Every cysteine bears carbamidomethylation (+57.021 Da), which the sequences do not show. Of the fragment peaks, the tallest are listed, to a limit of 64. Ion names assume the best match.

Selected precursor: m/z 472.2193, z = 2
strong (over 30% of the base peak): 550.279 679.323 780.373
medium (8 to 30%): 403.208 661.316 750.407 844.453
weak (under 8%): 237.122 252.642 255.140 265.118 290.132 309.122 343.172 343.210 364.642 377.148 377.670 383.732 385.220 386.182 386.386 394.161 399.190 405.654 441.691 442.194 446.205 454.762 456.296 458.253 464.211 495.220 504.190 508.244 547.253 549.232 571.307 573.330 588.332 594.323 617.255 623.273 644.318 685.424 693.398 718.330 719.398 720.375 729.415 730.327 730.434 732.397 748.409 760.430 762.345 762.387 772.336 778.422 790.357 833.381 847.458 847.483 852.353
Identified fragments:
- 403.208: y3+
- 550.279: y4+
- 679.323: y5+
- 780.373: y6+
- 265.118: b2+
- 394.161: b3+
- 386.182: y3-NH3+
- 661.316: y5-H2O+
- 237.122: a2+
Best match: YTEFMPR (near certain, 98%)
PTMs: none
Formula: C43H62N10O12S
Mass error: -3.1 ppm
Share of listed intensity explained: 61%
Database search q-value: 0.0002
Protein's organism: Caulobacter vibrioides
Residues whose order the peaks leave open: M5-R7

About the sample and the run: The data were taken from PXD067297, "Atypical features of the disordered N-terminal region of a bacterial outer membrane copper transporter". The sample originates from Caulobacter vibrioides NA1000. Conditions of this sample: strain: NA1000; medium: PYE. Cleavage enzyme: trypsin. MS/MS acquired on timsTOF Pro.